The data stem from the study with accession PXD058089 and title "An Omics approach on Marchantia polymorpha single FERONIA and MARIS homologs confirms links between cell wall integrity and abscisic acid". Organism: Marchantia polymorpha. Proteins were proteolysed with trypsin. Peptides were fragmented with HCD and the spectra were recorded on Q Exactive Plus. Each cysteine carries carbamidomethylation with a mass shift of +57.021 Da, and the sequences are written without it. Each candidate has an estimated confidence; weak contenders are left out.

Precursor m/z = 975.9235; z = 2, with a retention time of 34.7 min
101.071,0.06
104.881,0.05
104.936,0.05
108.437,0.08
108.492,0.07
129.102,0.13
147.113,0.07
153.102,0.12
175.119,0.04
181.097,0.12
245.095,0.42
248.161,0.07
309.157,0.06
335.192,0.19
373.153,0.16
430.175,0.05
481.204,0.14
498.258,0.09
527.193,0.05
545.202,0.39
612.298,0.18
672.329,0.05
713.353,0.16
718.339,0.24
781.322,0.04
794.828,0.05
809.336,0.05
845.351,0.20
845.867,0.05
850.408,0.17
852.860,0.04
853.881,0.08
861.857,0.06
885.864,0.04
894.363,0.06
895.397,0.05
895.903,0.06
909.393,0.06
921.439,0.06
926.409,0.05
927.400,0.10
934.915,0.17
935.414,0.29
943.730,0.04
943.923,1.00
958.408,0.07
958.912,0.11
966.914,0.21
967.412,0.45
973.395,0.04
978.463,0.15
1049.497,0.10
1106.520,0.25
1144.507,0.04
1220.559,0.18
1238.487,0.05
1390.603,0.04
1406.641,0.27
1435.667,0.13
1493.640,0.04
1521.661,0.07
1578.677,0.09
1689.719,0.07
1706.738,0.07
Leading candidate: PM[+15.9949]QGDWNGAGAHTNYSTK (almost certain, 99%)
Modifications: oxidation on M2; Calculated mass: 1949.8326 Da; Share of listed intensity explained: 75%; Backbone bonds with an ion: 17 of 17; Measured neutral mass: 1949.832 Da; Residues the ladder does not order: none
Interpreted peaks:
parent-CH4SO 2+: 943.92
parent-NH3 2+: 967.41
b2: 245.10
b5: 545.20
y13: 1406.64
y11: 1106.52
parent-H2O 2+: 966.91
y16-NH3 2+: 845.35
y3: 335.19
y12: 1220.56
y5: 612.30
y7: 850.41
b3: 373.15
y6: 713.35
y9: 978.46
b5-CH4SO: 481.20
y1-H2O: 129.10
b2-CH4SO: 181.10
y17 2+: 927.40
y10: 1049.50
y15: 1578.68
y4: 498.26
y16 2+: 853.88
y2: 248.16
y16-NH3: 1689.72
y16: 1706.74
y14: 1521.66
y1: 147.11
y8: 921.44
y17-CH4SO 2+ isotope: 895.90
b17-NH3 2+: 894.36
imm Q: 101.07
b3-CH4SO: 309.16
b12: 1238.49
b5-H2O: 527.19
y17-CH4SO 2+: 895.40
b4: 430.18
b7-CH4SO: 781.32
b9: 973.40